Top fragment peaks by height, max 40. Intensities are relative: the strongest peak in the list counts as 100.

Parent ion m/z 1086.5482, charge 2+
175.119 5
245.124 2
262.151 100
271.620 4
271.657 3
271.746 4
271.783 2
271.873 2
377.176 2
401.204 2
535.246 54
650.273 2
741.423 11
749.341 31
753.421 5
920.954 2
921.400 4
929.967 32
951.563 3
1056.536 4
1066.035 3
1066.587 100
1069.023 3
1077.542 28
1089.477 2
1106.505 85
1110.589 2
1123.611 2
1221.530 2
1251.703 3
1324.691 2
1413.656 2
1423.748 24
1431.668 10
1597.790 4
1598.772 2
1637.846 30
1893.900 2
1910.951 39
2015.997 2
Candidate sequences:
#1 VVDSLARPIDGKGDVDASDSR 99%
Molecular formula: C89H150N28O35
Error: +0.0 ppm
Explained intensity: 93%
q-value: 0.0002
Protein: ATP synthase subunit alpha, chloroplastic (atpA, R9ZVT0)
Neutral mass: 2171.082 Da
Residues the ladder does not order: V1-D3, L5-R7, P8-I9, G13-D14, A17-S18
Interpreted peaks: {"y1": 175.119, "y2": 262.151, "y3": 377.176, "y5": 535.246, "y6": 650.273, "y7": 749.341, "y11": 1106.505, "y12": 1221.530, "y14": 1431.668, "y18(2+)": 929.967, "b4": 401.204, "b7": 741.423, "b9": 951.563, "b10": 1066.587, "b11": 1123.611, "b12": 1251.703, "b14": 1423.748, "b16": 1637.846, "b19": 1910.951, "y2-17": 245.124, "y11-17": 1089.477, "y14-18": 1413.656, "y18-18(2+)": 920.954, "b19-17": 1893.900, "p-18(2+)": 1077.542}

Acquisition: Experimental condition: method: Q Exactive HF. For digestion, trypsin was used. Fragmentation type: HCD.